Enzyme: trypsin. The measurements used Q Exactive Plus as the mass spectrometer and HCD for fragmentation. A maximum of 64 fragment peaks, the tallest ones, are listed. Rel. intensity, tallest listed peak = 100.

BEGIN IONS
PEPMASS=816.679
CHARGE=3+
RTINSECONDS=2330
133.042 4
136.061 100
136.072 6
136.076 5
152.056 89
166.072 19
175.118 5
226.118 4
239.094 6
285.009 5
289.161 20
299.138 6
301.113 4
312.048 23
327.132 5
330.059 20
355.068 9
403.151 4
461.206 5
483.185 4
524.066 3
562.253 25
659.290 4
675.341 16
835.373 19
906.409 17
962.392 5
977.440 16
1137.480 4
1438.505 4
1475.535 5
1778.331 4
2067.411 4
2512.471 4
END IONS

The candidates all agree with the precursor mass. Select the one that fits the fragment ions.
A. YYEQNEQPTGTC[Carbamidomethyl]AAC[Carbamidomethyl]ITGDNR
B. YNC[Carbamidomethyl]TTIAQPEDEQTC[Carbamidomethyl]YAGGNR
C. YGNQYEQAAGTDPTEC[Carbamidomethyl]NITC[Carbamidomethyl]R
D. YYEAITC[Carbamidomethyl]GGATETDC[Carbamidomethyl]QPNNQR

A. Tally of matched b and y ions: 10 for A, 2 for B, 1 for C and 2 for D.

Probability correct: 99%
Labelled peaks:
- y5, 562.25
- y2, 289.16
- y7, 835.37
- y8, 906.41
- y6, 675.34
- y9, 977.44
- a2, 299.14
- y4, 461.21
- b2, 327.13
- y1, 175.12
- immonium Y, 136.08
- immonium C(cam), 133.04
- y10, 1137.48